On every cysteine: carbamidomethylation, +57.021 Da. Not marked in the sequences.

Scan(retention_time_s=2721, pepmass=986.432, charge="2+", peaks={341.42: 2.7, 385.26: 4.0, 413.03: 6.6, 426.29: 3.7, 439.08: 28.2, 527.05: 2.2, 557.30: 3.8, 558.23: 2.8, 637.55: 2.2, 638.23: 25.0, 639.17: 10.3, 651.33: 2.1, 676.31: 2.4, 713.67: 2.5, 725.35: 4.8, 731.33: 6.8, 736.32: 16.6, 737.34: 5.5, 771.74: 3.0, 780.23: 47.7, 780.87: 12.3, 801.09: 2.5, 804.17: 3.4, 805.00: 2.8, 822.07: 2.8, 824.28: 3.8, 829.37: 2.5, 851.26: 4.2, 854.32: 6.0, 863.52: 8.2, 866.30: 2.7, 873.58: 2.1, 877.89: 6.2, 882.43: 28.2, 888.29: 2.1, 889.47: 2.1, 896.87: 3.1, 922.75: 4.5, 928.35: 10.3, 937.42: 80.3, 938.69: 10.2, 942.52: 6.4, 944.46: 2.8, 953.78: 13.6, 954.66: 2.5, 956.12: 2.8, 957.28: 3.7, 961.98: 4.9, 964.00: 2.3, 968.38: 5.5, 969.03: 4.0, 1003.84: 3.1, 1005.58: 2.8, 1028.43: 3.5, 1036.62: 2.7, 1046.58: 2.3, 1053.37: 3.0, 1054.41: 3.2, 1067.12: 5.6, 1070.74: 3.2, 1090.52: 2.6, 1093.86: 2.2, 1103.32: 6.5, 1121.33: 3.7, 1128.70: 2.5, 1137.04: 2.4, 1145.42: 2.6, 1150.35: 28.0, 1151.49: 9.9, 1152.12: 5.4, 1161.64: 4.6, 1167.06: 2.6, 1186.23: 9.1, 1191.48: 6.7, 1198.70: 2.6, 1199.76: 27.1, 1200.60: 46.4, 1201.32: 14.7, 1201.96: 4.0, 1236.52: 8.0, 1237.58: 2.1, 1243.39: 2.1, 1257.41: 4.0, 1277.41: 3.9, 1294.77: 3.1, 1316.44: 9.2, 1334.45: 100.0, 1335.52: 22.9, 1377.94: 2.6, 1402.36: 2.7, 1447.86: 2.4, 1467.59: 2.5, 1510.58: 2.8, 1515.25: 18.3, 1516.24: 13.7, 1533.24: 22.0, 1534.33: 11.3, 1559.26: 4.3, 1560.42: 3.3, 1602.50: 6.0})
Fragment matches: y3 +S[Phospho]PR at 439.08 | y5 +SL at 639.17 | y6 +P at 736.32 | y7 +D at 851.26 | y9 +SD at 1053.37 | y10 +P at 1150.35 | y12 +PS at 1334.45 | y14++ +PQ at 780.23 | y16++ +GF at 882.43 | b4 at 413.03 | b11 at 1121.33 | b8-H2O at 804.17 | b11-H2O at 1103.32 | b6 or y6-H3PO4 at 638.23 | b13-NH3 or y12-H2O at 1316.44 | precursor-H3PO4++ at 937.42 | y6 iso1 at 737.34 | y10 iso1 at 1151.49 | y12 iso1 at 1335.52
Ranked matches:
1. [Gln->pyro-Glu]-QPGFPQPSPSDDPSLS[Phospho]PR 98%
Modifications: cyclisation to pyroglutamate on the N-terminus and phosphorylation on S16 | Elemental formula: C83H123N22O32P | Theoretical neutral mass: 1970.8411 Da | Backbone bonds with an ion: 9 of 17 | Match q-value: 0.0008 | From protein: Protein phosphatase 1 regulatory subunit 14A (Ppp1r14a, Q91VC7) | Taxon: Mus musculus | Observed mass: 1970.849 Da

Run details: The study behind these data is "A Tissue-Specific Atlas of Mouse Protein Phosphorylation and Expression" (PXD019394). Sampled organism(s): Mus musculus. Conditions of this sample: run type: fraction series; material: testis; extract: phosphopeptides, SCX-IMAC enrichment; fraction: 4. Cleaved with trypsin. Spectra were recorded on LTQ Orbitrap using CID fragmentation. MS2 resolution: low (0.5 m/z tolerance).